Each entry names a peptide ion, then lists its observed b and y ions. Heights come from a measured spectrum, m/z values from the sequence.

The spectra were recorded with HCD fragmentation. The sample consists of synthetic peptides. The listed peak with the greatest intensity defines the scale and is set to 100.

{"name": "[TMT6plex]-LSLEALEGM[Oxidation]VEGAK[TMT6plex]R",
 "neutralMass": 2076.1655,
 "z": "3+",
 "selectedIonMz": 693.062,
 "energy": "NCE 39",
 "productMz": [175.119, 330.721, 343.254, 395.243, 430.286, 444.777, 543.370, 546.805, 660.435, 667.869, 672.413, 703.387, 743.450, 767.908, 789.478, 856.534, 867.966, 888.546, 952.034, 985.577, 1042.598],
 "rel_int": [9, 25, 14, 3, 7, 5, 5, 5, 5, 1, 100, 2, 15, 1, 3, 6, 2, 2, 1, 4, 3],
 "ann": ["y1", "y4²⁺", "b1", "y5²⁺", "b2", "y6²⁺", "b3", "y8²⁺", "y4", "y10²⁺", "b4", "y11²⁺", "b5", "y12²⁺", "y5", "b6", "y14²⁺", "y6", "b14²⁺", "b7", "b8"]}

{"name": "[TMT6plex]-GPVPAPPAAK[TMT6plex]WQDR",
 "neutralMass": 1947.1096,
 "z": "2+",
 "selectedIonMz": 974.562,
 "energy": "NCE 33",
 "productMz": [175.119, 287.192, 384.244, 483.313, 580.366, 604.284, 649.364, 651.403, 672.924, 733.409, 829.993, 831.470, 887.506, 1200.669, 1297.721, 1368.759, 1465.811, 1564.880, 1661.932, 1774.005],
 "rel_int": [45, 30, 13, 100, 2, 4, 22, 51, 4, 28, 3, 12, 30, 3, 38, 5, 45, 3, 4, 7],
 "ann": ["y1", "b1", "b2", "b3", "b4", "y4", "y9²⁺", "b5", "b10²⁺", "y11²⁺", "b12²⁺", "y13²⁺", "b13²⁺", "y8", "y9", "y10", "y11", "y12", "y13", "b13"]}

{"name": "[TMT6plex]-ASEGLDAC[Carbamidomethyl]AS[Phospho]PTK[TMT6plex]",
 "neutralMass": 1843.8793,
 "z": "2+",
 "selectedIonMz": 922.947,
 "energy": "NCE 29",
 "productMz": [301.207, 376.276, 388.239, 477.323, 517.282, 574.376, 687.387, 741.375, 802.414, 812.412, 1033.482, 1043.479, 1104.519],
 "rel_int": [19, 35, 9, 4, 19, 100, 11, 3, 67, 2, 13, 7, 8],
 "ann": ["b1", "y1", "b2", "y2", "b3", "y3", "b5", "y4", "b6", "y5", "b8", "y7", "b9"]}

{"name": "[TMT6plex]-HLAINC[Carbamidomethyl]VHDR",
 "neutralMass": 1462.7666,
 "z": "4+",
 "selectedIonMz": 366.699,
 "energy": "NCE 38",
 "productMz": [175.119, 184.118, 214.106, 240.660, 263.640, 276.179, 290.146, 332.721, 343.656, 367.229, 389.742, 400.677, 427.205, 480.313, 526.273, 551.350, 664.434, 686.304, 778.477, 800.347],
 "rel_int": [43, 13, 9, 9, 1, 14, 18, 3, 4, 100, 4, 3, 39, 19, 13, 28, 4, 10, 2, 16],
 "ann": ["y1", "b1²⁺", "y3²⁺", "b2²⁺", "y4²⁺", "b3²⁺", "y2", "b4²⁺", "y5²⁺", "b1", "b5²⁺", "y6²⁺", "y3", "b2", "y4", "b3", "b4", "y5", "b5", "y6"]}

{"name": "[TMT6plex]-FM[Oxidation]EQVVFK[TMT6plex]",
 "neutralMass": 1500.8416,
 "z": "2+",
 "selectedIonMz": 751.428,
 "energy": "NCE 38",
 "productMz": [376.276, 377.239, 523.344, 524.274, 622.413, 653.317, 721.481, 781.375, 849.540, 880.444, 978.582],
 "rel_int": [72, 56, 100, 12, 78, 13, 38, 16, 30, 22, 14],
 "ann": ["y1", "b1", "y2", "b2", "y3", "b3", "y4", "b4", "y5", "b5", "y6"]}

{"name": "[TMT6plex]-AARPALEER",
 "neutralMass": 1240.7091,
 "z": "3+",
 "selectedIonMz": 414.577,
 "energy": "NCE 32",
 "productMz": [175.119, 264.676, 273.648, 301.207, 304.162, 313.203, 348.721, 357.693, 372.244, 405.263, 433.204, 469.785, 471.262, 534.306, 546.288, 617.325, 714.378],
 "rel_int": [73, 85, 3, 16, 98, 3, 11, 21, 25, 25, 28, 100, 9, 53, 42, 28, 79],
 "ann": ["y1", "b3²⁺", "y4²⁺", "b1", "y2", "b4²⁺", "b5²⁺", "y6²⁺", "b2", "b6²⁺", "y3", "b7²⁺", "y8²⁺", "b8²⁺", "y4", "y5", "y6"]}

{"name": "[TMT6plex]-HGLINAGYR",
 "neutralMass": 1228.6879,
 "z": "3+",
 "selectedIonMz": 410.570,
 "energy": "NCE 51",
 "productMz": [175.119, 184.118, 212.629, 338.182, 367.229, 395.204, 424.251, 466.241, 537.335, 580.284],
 "rel_int": [48, 100, 7, 5, 67, 10, 84, 9, 13, 7],
 "ann": ["y1", "b1²⁺", "b2²⁺", "y2", "b1", "y3", "b2", "y4", "b3", "y5"]}

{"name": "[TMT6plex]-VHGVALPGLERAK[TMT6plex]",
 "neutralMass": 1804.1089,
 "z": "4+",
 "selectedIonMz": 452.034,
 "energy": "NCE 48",
 "productMz": [233.652, 262.163, 302.211, 311.697, 329.239, 347.216, 366.732, 376.276, 423.274, 447.313, 451.785, 452.284, 466.298, 500.311, 523.319, 592.372, 622.387, 693.424, 715.427, 999.615],
 "rel_int": [100, 38, 4, 5, 78, 2, 1, 13, 1, 17, 9, 3, 23, 11, 52, 1, 10, 4, 7, 3],
 "ann": ["b2²⁺", "b3²⁺", "y3²⁺", "b4²⁺", "b1", "b5²⁺", "y4²⁺", "y1", "y5²⁺", "y2", "y6²⁺", "b7²⁺", "b2", "y7²⁺", "b3", "y9²⁺", "b4", "b5", "b12²⁺", "y7"]}

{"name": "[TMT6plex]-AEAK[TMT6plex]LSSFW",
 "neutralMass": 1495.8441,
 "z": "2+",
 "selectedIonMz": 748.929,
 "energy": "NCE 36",
 "productMz": [205.097, 301.207, 352.166, 429.776, 430.250, 486.318, 501.287, 529.834, 573.350, 646.884, 858.545, 996.572, 1058.661, 1067.609, 1145.693, 1196.651],
 "rel_int": [12, 29, 9, 34, 46, 35, 24, 67, 100, 56, 16, 14, 8, 27, 6, 20],
 "ann": ["y1", "b1", "y2", "b4²⁺", "b2", "b5²⁺", "b3", "b6²⁺", "b7²⁺", "b8²⁺", "b4", "y6", "b6", "y7", "b7", "y8"]}

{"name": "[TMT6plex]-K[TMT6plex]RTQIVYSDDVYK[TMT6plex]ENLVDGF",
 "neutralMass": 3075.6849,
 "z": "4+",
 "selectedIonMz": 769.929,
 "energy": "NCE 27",
 "productMz": [166.086, 223.108, 338.135, 437.203, 517.308, 550.287, 555.651, 588.673, 592.898, 643.028, 657.351, 664.330, 674.429, 717.945, 762.114, 775.459, 793.373, 805.128, 832.972, 843.142, 880.837, 882.506, 913.860, 952.202, 964.038, 971.209, 1150.631, 1313.694],
 "rel_int": [32, 28, 17, 10, 3, 3, 29, 23, 2, 4, 3, 1, 3, 2, 63, 10, 1, 45, 50, 72, 100, 33, 62, 30, 2, 16, 3, 2],
 "ann": ["y1", "y2", "y3", "y4", "b9³⁺", "y5", "b10³⁺", "b11³⁺", "b6²⁺", "b12³⁺", "y9²⁺", "y6", "b7²⁺", "b8²⁺", "b13³⁺", "b9²⁺", "y7", "b14³⁺", "b10²⁺", "b15³⁺", "b16³⁺", "b11²⁺", "b17³⁺", "b18³⁺", "b12²⁺", "b19³⁺", "y8", "y9"]}

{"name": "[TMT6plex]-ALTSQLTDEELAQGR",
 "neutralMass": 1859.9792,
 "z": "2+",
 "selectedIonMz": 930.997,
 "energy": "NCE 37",
 "productMz": [175.119, 232.140, 301.207, 360.199, 414.291, 431.236, 515.339, 544.320, 602.371, 673.363, 730.430, 802.405, 843.514, 917.432, 944.561, 1018.480, 1059.588, 1131.564, 1188.631, 1259.623, 1317.674, 1346.655, 1430.758, 1447.702, 1501.795, 1560.786, 1686.875],
 "rel_int": [29, 13, 100, 11, 60, 19, 36, 41, 21, 27, 50, 88, 28, 13, 13, 22, 27, 19, 12, 8, 20, 23, 7, 27, 4, 17, 6],
 "ann": ["y1", "y2", "b1", "y3", "b2", "y4", "b3", "y5", "b4", "y6", "b5", "y7", "b6", "y8", "b7", "y9", "b8", "y10", "b9", "y11", "b10", "y12", "b11", "y13", "b12", "y14", "b14"]}

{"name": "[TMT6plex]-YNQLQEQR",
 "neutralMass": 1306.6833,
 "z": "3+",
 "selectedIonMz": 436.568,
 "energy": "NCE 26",
 "productMz": [175.119, 280.643, 303.178, 337.185, 401.214, 432.220, 507.276, 560.279, 635.335, 673.363, 748.419, 801.421],
 "rel_int": [11, 3, 18, 3, 3, 30, 67, 100, 39, 38, 3, 5],
 "ann": ["y1", "y4²⁺", "y2", "y5²⁺", "y6²⁺", "y3", "b2", "y4", "b3", "y5", "b4", "y6"]}

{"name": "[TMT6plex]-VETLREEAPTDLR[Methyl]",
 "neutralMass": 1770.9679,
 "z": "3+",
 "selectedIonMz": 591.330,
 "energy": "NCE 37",
 "productMz": [189.135, 302.219, 308.177, 329.239, 414.761, 458.281, 479.282, 518.293, 543.803, 559.329, 579.322, 615.346, 657.854, 672.413, 678.372, 686.383, 722.376, 735.885, 792.428, 815.426, 944.468],
 "rel_int": [14, 100, 3, 4, 4, 5, 2, 1, 9, 7, 6, 8, 1, 3, 3, 5, 1, 69, 2, 2, 2],
 "ann": ["y1", "y2", "y5²⁺", "b1", "b5²⁺", "b2", "b6²⁺", "y4", "b7²⁺", "b3", "b8²⁺", "y5", "y11²⁺", "b4", "b10²⁺", "y6", "y12²⁺", "b11²⁺", "b12²⁺", "y7", "y8"]}

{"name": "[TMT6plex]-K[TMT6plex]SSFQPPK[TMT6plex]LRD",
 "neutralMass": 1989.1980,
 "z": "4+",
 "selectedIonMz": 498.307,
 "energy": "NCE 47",
 "productMz": [134.045, 290.146, 294.218, 337.734, 380.748, 381.250, 403.230, 429.274, 454.784, 477.800, 518.813, 529.999, 567.340, 567.694, 587.428, 615.364, 615.866, 674.460, 761.492, 857.541, 908.561, 954.593, 1036.619, 1229.720, 1316.752, 1403.784],
 "rel_int": [4, 7, 11, 16, 10, 100, 9, 6, 58, 16, 53, 4, 5, 3, 6, 3, 4, 3, 7, 11, 7, 23, 6, 3, 2, 4],
 "ann": ["y1", "y2", "b1²⁺", "b2²⁺", "y4²⁺", "b3²⁺", "y3", "y5²⁺", "b4²⁺", "y6²⁺", "b5²⁺", "b8³⁺", "b6²⁺", "b9³⁺", "b1", "y8²⁺", "b7²⁺", "b2", "b3", "y5", "b4", "y6", "b5", "y8", "y9", "y10"]}